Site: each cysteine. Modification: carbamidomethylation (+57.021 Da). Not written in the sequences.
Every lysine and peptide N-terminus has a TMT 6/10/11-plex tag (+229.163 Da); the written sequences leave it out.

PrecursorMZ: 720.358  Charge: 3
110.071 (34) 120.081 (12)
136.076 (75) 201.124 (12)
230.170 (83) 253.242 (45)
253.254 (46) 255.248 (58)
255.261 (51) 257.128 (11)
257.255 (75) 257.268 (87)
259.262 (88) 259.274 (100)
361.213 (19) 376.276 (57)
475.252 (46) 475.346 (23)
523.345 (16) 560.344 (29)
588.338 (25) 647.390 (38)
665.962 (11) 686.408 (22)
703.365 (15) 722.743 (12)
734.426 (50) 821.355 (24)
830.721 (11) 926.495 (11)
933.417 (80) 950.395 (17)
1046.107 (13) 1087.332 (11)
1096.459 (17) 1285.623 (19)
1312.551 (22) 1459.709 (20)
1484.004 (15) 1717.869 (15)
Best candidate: MNIN(deam)DDYTDISGDVK
Est. probability: 0.99
Close rivals: nothing close
Mods: deamidation on N4
Chemical formula: C86[13C]8H149N19[15N]2O34S
Matched intensity: 40%
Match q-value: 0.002
Protein: VWFD domain-containing protein (MGAL_10B075027, A0A8B6DL53)
Protein positions: 30-44
Identified fragments:
110.071 (34) [n/a] 120.081 (12) [n/a]
136.076 (75) [imm Y] 201.124 (12) [n/a]
230.170 (83) [intact tag] 253.242 (45) [n/a]
253.254 (46) [n/a] 255.248 (58) [n/a]
255.261 (51) [n/a] 257.128 (11) [n/a]
257.255 (75) [n/a] 257.268 (87) [n/a]
259.262 (88) [n/a] 259.274 (100) [n/a]
361.213 (19) [b1] 376.276 (57) [y1]
475.252 (46) [b2] 475.346 (23) [y2]
523.345 (16) [n/a] 560.344 (29) [a3]
588.338 (25) [b3] 647.390 (38) [y4]
665.962 (11) [n/a] 686.408 (22) [n/a]
703.365 (15) [b4] 722.743 (12) [n/a]
734.426 (50) [y5] 821.355 (24) [n/a]
830.721 (11) [n/a] 926.495 (11) [n/a]
933.417 (80) [b6] 950.395 (17) [n/a]
1046.107 (13) [n/a] 1087.332 (11) [n/a]
1096.459 (17) [n/a] 1285.623 (19) [n/a]
1312.551 (22) [b9] 1459.709 (20) [n/a]
1484.004 (15) [n/a] 1717.869 (15) [n/a]

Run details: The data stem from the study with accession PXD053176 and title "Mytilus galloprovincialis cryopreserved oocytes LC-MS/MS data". Species sampled: Mytilus galloprovincialis. Sample conditions: material: oocytes; multiplexed conditions: seawater control, DMSO 1.5 M, ethylene glycol 1.5 M, each cryoprotectant with flash freezing or monitored slow freezing; fraction: 3. Proteolytic enzyme: trypsin. Analysis was carried out on LTQ Orbitrap Elite.